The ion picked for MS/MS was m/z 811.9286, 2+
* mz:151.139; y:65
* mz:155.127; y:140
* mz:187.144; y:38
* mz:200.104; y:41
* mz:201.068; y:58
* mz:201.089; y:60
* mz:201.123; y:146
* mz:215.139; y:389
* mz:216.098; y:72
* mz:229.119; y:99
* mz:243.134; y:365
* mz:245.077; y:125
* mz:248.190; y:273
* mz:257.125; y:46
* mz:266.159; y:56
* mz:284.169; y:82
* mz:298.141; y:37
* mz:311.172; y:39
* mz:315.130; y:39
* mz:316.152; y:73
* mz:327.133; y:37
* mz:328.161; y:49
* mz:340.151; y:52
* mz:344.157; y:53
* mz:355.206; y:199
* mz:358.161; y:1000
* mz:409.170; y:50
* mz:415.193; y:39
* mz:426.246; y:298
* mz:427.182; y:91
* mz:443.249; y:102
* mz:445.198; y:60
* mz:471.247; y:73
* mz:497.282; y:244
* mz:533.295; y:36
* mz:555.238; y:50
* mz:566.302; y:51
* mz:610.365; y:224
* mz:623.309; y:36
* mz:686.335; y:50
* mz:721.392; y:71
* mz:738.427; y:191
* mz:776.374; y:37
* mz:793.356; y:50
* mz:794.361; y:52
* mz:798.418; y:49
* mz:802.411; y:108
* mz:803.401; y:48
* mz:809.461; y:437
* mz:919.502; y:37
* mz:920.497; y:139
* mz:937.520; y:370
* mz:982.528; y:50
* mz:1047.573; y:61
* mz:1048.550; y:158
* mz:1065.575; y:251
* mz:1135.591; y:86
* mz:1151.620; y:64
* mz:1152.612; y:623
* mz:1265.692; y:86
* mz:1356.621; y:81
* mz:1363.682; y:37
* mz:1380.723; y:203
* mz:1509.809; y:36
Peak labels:
m/z 155.13: y1
m/z 284.17: y2
m/z 355.21: y3
m/z 426.25: y4
m/z 497.28: y5
m/z 610.37: y6
m/z 738.43: y7
m/z 809.46: y8
m/z 937.52: y9
m/z 1065.58: y10
m/z 533.30: y10++
m/z 1152.61: y11
m/z 1265.69: y12
m/z 1380.72: y13
m/z 243.13: b2
m/z 358.16: b3
m/z 471.25: b4
m/z 686.34: b6
m/z 266.16: y2-H2O
m/z 721.39: y7-NH3
m/z 919.50: y9-H2O
m/z 920.50: y9-NH3
m/z 1047.57: y10-H2O
m/z 1048.55: y10-NH3
m/z 1135.59: y11-NH3
m/z 1363.68: y13-NH3
m/z 340.15: b3-H2O
m/z 215.14: a2
m/z 443.25: a4
m/z 200.10: internal QA
m/z 201.09: internal AE
m/z 201.12: internal LS
m/z 216.10: internal SQ
m/z 229.12: internal DL
m/z 245.08: internal ED
m/z 257.13: internal QQ
m/z 298.14: internal DLS-H2O
m/z 316.15: internal DLS
m/z 328.16: internal QQA
m/z 344.16: internal SQQ
m/z 415.19: internal SQQA
Peptide: IEDLSQQAQLAAAEK[+8.0142]
Confidence: firm
Other candidates: none
PTMs: a heavy SILAC label on K15
Monoisotopic mass: 1621.8403 Da
Precursor mass error: +1.5 ppm
Intensity explained: 83%
From protein: Nascent polypeptide-associated complex subunit alpha (NACA, Q13765)
Measured neutral mass: 1621.843 Da
Order taken from the database: I1-E2

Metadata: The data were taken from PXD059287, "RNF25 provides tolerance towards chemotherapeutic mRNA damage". Taxonomy: Homo sapiens. The sample: strain: HAP1; material: cells; dose: 5 µM; time: 4 hours; extract: diGly (ubiquitin remnant) peptide enrichment. Digestion: trypsin. Spectra from Q Exactive Plus, fragmentation method HCD.